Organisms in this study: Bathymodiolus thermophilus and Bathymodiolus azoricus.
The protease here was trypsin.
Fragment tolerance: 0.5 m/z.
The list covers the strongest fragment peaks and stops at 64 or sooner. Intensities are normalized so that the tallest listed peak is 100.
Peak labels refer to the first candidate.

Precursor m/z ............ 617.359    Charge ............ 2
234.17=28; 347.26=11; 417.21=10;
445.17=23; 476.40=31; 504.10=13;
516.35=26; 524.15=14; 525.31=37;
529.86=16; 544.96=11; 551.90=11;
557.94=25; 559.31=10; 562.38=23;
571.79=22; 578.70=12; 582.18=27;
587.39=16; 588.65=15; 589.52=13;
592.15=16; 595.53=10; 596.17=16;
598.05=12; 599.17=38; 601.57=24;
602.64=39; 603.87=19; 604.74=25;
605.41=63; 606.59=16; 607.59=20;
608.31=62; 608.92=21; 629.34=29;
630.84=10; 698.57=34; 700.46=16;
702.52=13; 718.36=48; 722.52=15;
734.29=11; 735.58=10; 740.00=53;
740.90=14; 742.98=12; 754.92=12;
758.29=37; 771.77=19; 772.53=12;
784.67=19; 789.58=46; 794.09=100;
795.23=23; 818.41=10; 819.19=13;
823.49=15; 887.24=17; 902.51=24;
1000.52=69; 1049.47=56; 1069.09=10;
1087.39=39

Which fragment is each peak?
- y2 +SK, 234.17
- y3 +L, 347.26
- y4 +E, 476.40
- y5 +E, 605.41
- y6 +L, 718.36
- y7 +A, 789.58
- y8 +I, 902.51
- y9 +F, 1049.47
- y9++, 525.31
- b4, 445.17
- b5 +A, 516.35
- b6 +L, 629.34
- b7 +E, 758.29
- b9 +EL, 1000.52
- b10 +S, 1087.39
- a4, 417.21
- precursor-H2O++, 608.31
- y5 13C, 606.59

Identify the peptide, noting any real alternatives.
* AIFIALEELSK [99%]

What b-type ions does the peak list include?
b4, b5, b6, b7, b9 and b10.

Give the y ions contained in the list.
y2, y3, y4, y5, y6, y7, y8 and y9.

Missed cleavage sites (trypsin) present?
Missed cleavages: none.

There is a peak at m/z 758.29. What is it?
The peak at m/z 758.29 comes from b7, that is, the first 7 residues (AIFIALE), charge 1+.